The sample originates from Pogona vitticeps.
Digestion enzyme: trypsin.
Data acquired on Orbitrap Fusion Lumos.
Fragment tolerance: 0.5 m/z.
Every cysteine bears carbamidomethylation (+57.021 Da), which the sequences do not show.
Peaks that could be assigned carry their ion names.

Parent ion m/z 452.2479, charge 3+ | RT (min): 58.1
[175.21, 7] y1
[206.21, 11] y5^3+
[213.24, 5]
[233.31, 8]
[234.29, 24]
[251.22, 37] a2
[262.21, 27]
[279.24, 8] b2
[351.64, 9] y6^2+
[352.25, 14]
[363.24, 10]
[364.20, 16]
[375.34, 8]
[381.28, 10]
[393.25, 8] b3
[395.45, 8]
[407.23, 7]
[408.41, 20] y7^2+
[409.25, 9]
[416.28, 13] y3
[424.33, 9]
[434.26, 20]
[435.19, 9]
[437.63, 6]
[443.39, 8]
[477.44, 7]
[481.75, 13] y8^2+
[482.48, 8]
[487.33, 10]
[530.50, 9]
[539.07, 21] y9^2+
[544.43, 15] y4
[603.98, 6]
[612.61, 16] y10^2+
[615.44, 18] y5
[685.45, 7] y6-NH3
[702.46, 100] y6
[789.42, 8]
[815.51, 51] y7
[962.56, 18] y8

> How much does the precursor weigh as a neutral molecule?
1353.722 Da, calculated as (m/z − 1.00728) × 3.

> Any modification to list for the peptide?
Nope.

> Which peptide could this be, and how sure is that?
{"MFNFISAQLKR": "99%"}

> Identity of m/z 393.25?
mz=393.25; ion=b3; description=the first 3 residues (MFN), charge 1+

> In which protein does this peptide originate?
Cytochrome c oxidase subunit NDUFA4-like (LOC110082606, A0A6J0UCI9), residues 1 to 11.

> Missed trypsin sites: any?
Cleavage did not occur after K10; the total is 1.

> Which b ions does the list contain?
b2 and b3.